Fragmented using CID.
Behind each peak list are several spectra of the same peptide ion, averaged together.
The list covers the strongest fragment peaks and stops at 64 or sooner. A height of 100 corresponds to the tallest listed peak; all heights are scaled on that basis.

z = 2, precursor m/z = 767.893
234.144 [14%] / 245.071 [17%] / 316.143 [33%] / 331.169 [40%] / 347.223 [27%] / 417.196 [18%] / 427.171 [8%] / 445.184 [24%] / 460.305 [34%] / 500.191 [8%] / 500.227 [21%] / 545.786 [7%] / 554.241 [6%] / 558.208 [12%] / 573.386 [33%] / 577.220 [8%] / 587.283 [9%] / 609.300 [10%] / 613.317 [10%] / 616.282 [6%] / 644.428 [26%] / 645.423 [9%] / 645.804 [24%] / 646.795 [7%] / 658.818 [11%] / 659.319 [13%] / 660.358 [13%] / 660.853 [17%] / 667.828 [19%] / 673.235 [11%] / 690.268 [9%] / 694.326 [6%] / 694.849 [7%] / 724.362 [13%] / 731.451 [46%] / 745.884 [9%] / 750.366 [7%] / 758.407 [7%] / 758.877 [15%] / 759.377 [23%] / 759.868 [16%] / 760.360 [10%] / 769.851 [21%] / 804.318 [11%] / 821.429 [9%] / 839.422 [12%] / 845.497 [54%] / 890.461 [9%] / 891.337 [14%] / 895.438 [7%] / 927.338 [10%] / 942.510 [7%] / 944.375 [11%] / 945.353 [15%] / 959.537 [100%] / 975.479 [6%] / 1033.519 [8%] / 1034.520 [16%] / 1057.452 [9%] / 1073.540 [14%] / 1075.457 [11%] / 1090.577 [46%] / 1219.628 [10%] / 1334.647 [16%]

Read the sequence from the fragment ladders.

From precursor m/z 767.893 and charge 2+, the neutral mass comes to 1533.771 Da.

y ions: C-terminus first, starting mass water plus a proton (19.018):
y2 234.144: +215.126 = a gap, perhaps K + S
y3 347.223: +113.079 = L/I
y4 460.305: +113.082 = L/I
y5 573.386: +113.081 = L/I
y6 644.428: +71.042 = A
y7 731.451: +87.023 = S
y8 845.497: +114.046 = N
y9 959.537: +114.040 = N
y10 1090.577: +131.040 = M
y11 1219.628: +129.051 = E
y12 1334.647: +115.019 = D
From: last y ion; to: whole peptide (MH+); difference: 200.13 = a gap, perhaps L/I + S, or T + V

b series from the N-terminal end, starting value H+ (1.007):
b 316.143: +315.136 = a gap, perhaps E + W
b 445.184: +129.041 = E
b 690.268: +245.084 = a gap, perhaps M + N
b 804.318: +114.050 = N
b 891.337: +87.019 = S
b 1075.457: +184.120 = a gap, perhaps A + L/I

Sequence with mass gaps: {200.13}DEMNNSALLL{215.126}. Each L may be isoleucine.

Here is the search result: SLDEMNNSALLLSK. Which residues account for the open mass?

200.13 Da is SL, whose residues add up to 200.116.
215.126 Da is SK, whose residues add up to 215.127.
Its calculated mass is 1533.771 Da, and the precursor gives 1533.771.

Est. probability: 0.99
Assignments: 234.144 y2 | 245.071 internal DE | 316.143 b3 | 347.223 y3 | 417.196 a4 | 427.171 b4-H2O | 445.184 b4 | 460.305 y4 | 545.786 y10 2+ | 558.208 b5-H2O | 573.386 y5 | 644.428 y6 | 645.423 y6 M+1 | 658.818 y12-H2O 2+ | 659.319 y12-NH3 2+ | 667.828 y12 2+ | 673.235 b6-NH3 | 690.268 b6 | 724.362 y13 2+ | 731.451 y7 | 758.877 prec-H2O 2+ | 759.377 prec-NH3 2+ | 759.868 prec-NH3 2+ M+1 | 760.360 prec-NH3 2+ M+2 | 804.318 b7 | 845.497 y8 | 891.337 b8 | 942.510 y9-NH3 | 944.375 b9-H2O | 945.353 b9-NH3 | 959.537 y9 | 1057.452 b10-H2O | 1073.540 y10-NH3 | 1075.457 b10 | 1090.577 y10 | 1219.628 y11 | 1334.647 y12